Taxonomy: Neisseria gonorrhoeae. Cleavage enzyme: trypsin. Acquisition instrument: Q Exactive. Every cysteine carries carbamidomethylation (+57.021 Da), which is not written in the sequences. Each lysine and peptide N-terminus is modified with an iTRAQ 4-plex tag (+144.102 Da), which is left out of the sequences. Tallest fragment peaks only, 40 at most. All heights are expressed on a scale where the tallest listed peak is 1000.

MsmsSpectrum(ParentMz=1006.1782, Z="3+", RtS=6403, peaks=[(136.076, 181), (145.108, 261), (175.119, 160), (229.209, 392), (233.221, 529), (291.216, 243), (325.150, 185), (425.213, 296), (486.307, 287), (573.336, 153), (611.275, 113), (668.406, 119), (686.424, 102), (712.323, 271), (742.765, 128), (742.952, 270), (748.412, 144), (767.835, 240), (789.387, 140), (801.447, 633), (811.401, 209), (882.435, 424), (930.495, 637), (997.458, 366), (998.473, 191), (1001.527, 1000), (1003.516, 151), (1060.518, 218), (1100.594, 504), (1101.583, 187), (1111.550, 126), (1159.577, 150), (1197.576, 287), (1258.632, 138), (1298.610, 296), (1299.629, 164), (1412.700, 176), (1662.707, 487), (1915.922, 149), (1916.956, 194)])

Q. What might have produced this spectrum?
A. ILDSLN[Deamidated]EAVPGSTYLTSLDAVTADSYR [almost certain, 99%]

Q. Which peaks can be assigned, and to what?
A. 136.08 is Y immonium; 145.11 is whole tag; 175.12 is y1; 425.21 is y3; 486.31 is b3; 573.34 is b4; 611.28 is y5; 668.41 is b5-H2O; 686.42 is b5; 712.32 is y6; 801.45 is b6; 811.40 is y7; 882.44 is y8; 930.50 is b7; 997.46 is y9; 1001.53 is b8; 1100.59 is b9; 1197.58 is y11; 1298.61 is y12; 1916.96 is y18

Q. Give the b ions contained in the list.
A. b3, b4, b5, b6, b7, b8 and b9.